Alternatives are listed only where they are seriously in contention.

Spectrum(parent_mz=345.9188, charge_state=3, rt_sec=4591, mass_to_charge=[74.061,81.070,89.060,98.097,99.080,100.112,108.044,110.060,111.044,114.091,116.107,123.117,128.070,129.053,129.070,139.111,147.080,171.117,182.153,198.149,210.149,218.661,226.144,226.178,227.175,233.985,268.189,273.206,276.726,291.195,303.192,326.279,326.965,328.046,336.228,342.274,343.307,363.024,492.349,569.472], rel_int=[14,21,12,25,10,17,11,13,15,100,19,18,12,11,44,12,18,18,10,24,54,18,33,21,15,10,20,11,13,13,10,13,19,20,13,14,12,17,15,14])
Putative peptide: LLILRAIPK-[Amidated]
Match probability: 55%
Neutral mass: 1034.735 Da
Peak annotations: 227.18 -> b_2

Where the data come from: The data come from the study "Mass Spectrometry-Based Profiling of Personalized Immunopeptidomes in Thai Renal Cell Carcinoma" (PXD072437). The analysed material came from Homo sapiens. Recorded for this sample: material: kidney tumour tissue; clinical group: renal cell carcinoma; extract: HLA class I immunopeptides (W6/32 immunoprecipitation); fraction: 7. Digestion protocol: none (no protease). Which instrument? Q Exactive HF.